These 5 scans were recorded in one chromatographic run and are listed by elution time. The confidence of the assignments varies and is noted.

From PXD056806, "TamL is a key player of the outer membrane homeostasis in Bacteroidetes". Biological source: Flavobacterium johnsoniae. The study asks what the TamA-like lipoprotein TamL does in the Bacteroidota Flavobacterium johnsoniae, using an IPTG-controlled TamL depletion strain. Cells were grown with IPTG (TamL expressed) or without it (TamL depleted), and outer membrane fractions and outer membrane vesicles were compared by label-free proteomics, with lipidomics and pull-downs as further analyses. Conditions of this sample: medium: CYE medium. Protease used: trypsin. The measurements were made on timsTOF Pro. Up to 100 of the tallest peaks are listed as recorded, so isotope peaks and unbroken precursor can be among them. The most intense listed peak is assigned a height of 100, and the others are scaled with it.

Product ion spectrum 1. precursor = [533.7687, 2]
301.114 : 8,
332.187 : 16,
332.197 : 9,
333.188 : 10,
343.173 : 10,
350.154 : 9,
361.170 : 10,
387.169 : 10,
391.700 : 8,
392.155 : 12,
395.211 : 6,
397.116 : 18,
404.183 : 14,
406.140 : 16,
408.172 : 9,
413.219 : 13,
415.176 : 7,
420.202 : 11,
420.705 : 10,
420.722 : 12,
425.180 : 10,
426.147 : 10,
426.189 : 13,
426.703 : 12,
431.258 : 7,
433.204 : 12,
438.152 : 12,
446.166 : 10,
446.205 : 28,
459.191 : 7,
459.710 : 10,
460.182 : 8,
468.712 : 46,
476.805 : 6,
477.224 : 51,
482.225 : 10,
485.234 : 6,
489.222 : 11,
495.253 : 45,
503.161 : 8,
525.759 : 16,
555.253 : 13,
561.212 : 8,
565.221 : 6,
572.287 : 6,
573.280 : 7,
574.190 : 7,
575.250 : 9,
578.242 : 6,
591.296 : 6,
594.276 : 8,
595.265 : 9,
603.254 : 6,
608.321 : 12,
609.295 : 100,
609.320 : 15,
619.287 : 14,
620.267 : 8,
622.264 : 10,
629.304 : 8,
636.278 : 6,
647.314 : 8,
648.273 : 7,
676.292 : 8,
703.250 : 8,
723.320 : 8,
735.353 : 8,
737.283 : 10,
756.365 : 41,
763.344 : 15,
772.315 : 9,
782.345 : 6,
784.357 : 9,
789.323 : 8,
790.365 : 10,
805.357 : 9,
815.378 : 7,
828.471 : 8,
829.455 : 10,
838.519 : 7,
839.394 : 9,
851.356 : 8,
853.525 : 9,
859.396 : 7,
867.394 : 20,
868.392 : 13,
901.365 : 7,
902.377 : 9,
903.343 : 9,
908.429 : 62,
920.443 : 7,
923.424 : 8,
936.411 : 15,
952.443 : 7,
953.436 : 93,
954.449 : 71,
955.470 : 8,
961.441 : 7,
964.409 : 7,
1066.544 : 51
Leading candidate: LNT(-h2o)FNYNAK
Posterior probability: 90%
Peak annotations: 332.197 [y3+] | 392.155 [internal NYN] | 420.202 [y7++] | 420.705 [y7++ isotope] | 425.180 [internal FNY] | 468.712 [y8-NH3++] | 477.224 [y8++] | 495.253 [y4+] | 555.253 [b5-NH3+] | 572.287 [b5+] | 609.295 [y5+] | 735.353 [b6+] | 756.365 [y6+] | 839.394 [y7+] | 920.443 [b8+] | 936.411 [y8-NH3+] | 953.436 [y8+]

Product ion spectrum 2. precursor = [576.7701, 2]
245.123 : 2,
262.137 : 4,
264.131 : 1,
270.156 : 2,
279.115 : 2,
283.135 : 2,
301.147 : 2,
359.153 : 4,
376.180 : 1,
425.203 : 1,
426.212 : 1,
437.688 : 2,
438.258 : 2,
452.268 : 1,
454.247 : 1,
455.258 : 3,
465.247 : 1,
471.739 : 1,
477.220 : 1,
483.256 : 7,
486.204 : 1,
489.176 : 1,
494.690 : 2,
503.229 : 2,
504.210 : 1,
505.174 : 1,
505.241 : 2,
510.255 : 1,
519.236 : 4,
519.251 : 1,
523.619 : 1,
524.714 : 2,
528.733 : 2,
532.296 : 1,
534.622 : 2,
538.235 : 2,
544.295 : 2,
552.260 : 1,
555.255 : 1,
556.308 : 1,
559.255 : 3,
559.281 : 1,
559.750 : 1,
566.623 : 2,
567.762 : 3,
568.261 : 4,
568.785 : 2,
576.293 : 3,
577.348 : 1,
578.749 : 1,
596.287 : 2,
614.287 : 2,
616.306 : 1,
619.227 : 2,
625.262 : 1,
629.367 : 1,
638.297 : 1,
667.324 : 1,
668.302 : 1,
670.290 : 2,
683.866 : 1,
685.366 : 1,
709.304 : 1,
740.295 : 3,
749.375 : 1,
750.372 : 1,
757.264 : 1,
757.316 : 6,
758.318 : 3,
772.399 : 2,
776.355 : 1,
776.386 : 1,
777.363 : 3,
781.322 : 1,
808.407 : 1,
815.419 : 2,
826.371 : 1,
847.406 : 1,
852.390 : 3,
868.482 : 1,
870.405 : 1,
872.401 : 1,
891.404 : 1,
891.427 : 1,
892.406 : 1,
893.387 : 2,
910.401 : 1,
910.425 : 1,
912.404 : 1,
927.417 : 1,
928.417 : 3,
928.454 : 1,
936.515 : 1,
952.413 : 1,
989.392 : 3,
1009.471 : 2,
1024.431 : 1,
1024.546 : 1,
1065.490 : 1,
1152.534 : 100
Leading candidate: S(-h2o)GVGISMYNDK
Posterior probability: 85%
Peak annotations: 262.137 [y2+] | 283.135 [b4+] | 359.153 [y3-NH3+] | 376.180 [y3+] | 455.258 [a6+] | 465.247 [b6-H2O+] | 483.256 [b6+] | 505.241 [y9-NH3++] | 567.762 [precursor-H2O++] | 568.261 [precursor-NH3++] | 596.287 [b7-H2O+] | 614.287 [b7+] | 670.290 [y5+] | 740.295 [y6-NH3+] | 757.316 [y6+] | 758.318 [y6+ isotope] | 777.363 [b8+] | 852.390 [y7-H2O+] | 870.405 [y7+] | 891.404 [b9+] | 892.406 [b9+ isotope] | 910.401 [y8-NH3+] | 927.417 [y8+] | 989.392 [b10-NH3+] | 1009.471 [y9-NH3+] | 1065.490 [y10-H2O+] | 1152.534 [precursor+]

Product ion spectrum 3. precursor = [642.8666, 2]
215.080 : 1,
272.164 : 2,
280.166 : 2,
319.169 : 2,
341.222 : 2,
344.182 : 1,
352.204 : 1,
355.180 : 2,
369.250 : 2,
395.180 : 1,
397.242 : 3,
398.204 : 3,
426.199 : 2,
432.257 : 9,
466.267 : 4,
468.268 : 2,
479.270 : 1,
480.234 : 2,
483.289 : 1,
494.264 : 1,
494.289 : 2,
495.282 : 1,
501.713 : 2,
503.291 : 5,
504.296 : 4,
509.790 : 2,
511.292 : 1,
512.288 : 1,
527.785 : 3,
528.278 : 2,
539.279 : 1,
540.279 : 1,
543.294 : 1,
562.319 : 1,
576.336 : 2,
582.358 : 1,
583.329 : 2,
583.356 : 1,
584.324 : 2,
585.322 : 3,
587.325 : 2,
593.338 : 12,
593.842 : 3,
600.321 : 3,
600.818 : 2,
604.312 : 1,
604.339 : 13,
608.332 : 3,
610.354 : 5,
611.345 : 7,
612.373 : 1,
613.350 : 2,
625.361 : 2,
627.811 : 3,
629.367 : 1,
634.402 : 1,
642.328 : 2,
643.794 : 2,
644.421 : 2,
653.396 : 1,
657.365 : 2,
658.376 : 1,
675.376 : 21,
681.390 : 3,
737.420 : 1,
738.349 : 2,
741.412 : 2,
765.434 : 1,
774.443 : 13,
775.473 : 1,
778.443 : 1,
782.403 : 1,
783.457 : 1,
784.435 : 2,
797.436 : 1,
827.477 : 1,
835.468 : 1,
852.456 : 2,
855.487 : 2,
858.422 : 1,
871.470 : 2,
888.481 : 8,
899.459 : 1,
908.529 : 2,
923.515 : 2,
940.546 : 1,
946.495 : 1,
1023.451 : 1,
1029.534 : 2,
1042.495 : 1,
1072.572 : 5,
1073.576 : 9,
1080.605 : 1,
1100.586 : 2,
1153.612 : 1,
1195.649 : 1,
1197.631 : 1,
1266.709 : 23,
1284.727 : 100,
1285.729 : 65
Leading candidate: VIT(-h2o)TNVATALSGR
Posterior probability: 45%
Other contenders: VITT(-h2o)NVATALSGR (prob. 40%)
These differ only in where the modification sits.
Peak annotations for the leading candidate: 319.169 [y3+] | 369.250 [a4+] | 397.242 [b4+] | 398.204 [internal T(-h2o)TNV] | 432.257 [y4+] | 483.289 [a5+] | 494.264 [b5-NH3+] | 503.291 [y5+] | 511.292 [b5+] | 527.785 [y11-H2O++] | 528.278 [y11-NH3++] | 582.358 [a6+] | 584.324 [y12-H2O++] | 593.338 [y12++] | 593.842 [y12++ isotope] | 604.339 [y6+] | 610.354 [b6+] | 653.396 [a7+] | 657.365 [y7-H2O+] | 675.376 [y7+] | 681.390 [b7+] | 774.443 [y8+] | 835.468 [b9-H2O+] | 871.470 [y9-NH3+] | 888.481 [y9+] | 1072.572 [y11+] | 1284.727 [precursor+] | 1285.729 [precursor+ isotope]

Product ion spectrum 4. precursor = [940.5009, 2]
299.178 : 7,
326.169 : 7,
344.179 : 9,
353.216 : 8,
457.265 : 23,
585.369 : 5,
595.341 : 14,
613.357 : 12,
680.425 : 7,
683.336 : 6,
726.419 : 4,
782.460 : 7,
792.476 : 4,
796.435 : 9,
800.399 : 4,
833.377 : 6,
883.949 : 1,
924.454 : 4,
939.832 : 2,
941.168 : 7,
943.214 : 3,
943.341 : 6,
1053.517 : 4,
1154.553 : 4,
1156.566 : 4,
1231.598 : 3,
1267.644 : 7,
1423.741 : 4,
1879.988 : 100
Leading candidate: LTEIGVLTEELDEKYK
Posterior probability: 90%
Peak annotations: 326.169 [b3-H2O+] | 344.179 [b3+] | 457.265 [b4+] | 595.341 [b6-H2O+] | 613.357 [b6+] | 883.949 [y15++] | 924.454 [y7+] | 1053.517 [y8+] | 1154.553 [y9+] | 1267.644 [y10+] | 1423.741 [y12+] | 1879.988 [precursor+]

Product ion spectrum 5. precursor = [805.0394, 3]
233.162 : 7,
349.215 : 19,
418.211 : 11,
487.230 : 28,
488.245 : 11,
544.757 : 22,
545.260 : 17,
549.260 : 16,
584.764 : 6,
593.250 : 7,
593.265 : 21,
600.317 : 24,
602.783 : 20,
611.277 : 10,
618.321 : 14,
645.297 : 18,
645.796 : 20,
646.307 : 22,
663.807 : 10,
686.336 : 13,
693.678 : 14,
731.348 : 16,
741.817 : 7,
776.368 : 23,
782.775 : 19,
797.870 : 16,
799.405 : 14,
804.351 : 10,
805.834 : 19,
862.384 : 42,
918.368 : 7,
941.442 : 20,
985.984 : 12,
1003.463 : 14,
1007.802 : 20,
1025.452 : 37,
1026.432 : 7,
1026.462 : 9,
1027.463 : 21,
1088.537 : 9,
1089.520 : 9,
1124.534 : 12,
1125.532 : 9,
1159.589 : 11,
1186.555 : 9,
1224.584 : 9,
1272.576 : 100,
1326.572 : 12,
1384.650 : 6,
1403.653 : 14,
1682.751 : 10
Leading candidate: NIREDQQGFNSVYMMLDS(-h2o)GAR
Posterior probability: 20%
Other contenders: NIREDQQGFNSVYMMLD(-h2o)SGAR (prob. 15%)
These differ only in where the modification sits.
Peak annotations for the leading candidate: 487.230 [y5+] | 544.757 [b9++] | 545.260 [b9++ isotope] | 593.265 [b10-NH3++] | 600.317 [y6+] | 611.277 [b5-NH3+] | 645.297 [b11++] | 645.796 [b11++ isotope] | 731.348 [y7+] | 776.368 [b13++] | 862.384 [y8+] | 941.442 [b8+] | 1025.452 [y9+] | 1026.462 [y9+ isotope] | 1124.534 [y10+] | 1125.532 [y10+ isotope] | 1272.576 [b11-NH3+] | 1682.751 [b14+]